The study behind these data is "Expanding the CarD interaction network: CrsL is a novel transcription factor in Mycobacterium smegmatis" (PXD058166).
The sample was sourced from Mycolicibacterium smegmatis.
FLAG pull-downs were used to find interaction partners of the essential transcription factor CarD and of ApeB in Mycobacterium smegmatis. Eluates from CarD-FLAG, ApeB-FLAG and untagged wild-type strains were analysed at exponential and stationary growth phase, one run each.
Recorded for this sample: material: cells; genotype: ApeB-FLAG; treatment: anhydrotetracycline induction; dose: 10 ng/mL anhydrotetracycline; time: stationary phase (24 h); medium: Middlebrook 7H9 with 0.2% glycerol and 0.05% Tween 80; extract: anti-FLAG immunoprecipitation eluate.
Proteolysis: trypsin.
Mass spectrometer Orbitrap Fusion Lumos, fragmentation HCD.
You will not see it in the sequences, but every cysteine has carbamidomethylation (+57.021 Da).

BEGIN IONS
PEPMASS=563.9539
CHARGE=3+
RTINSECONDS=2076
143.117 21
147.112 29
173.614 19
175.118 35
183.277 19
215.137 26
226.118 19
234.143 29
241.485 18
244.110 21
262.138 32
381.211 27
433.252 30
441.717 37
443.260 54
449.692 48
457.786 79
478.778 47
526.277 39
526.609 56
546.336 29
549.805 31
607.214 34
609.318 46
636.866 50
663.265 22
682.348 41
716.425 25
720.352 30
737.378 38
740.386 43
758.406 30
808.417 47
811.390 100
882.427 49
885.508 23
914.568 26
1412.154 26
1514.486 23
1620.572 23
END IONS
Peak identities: y1 +K at 147.112, y2 +S at 234.143, y3 +F at 381.211, y5 +DI at 609.318, y6 +Q at 737.378, y7 +A at 808.417, b6 at 682.348, b7 +E at 811.390, b8 +A at 882.427, b8++ at 441.717, y6-NH3 at 720.352, a2 at 215.137
Possible peptides:
1. IERPDAEAAQDIFSK - secure, 99%
Mods: none | Monoisotopic mass: 1688.8370 Da | Mass error: +1.7 ppm | Explained intensity: 35% | Bond coverage: 8 of 14 | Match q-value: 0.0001 | From protein: Proteasome-associated ATPase (mpa, A0QZ54) | Residues: 441-455 | Order not fixed by the main ion series: I1-A6, D11-I12